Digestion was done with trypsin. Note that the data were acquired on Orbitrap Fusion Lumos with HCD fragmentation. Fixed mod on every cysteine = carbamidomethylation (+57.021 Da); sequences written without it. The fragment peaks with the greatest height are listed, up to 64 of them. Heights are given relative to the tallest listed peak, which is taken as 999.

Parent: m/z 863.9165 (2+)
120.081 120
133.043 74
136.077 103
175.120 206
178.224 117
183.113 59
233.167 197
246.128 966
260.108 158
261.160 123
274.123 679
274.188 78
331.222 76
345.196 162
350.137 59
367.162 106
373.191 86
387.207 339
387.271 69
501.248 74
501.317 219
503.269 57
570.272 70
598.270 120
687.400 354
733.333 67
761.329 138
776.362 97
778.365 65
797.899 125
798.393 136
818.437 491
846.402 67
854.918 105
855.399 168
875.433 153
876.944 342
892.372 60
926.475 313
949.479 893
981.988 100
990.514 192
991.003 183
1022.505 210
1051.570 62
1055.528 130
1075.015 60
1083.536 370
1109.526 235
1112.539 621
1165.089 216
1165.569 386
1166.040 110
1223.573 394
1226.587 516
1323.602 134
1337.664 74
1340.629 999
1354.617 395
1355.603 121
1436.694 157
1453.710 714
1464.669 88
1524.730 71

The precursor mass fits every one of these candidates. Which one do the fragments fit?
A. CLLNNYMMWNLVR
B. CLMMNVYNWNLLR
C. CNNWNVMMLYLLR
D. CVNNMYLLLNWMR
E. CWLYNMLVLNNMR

CLLNNYMMWNLVR, candidate A.

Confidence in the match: 99%
Peak annotations:
175.120: y1
274.188: y2
387.271: y3
501.317: y4
687.400: y5
818.437: y6
949.479: y7
1112.539: y8
1226.587: y9
1340.629: y10
1453.710: y11
274.123: b2
387.207: b3
501.248: b4
778.365: b6
1323.602: y10-17
1436.694: y11-17
598.270: b5-17
761.329: b6-17
892.372: b7-17
133.043: a1
246.128: a2
854.918: precursor-18^2+
855.399: precursor-17^2+
136.077: imm. Y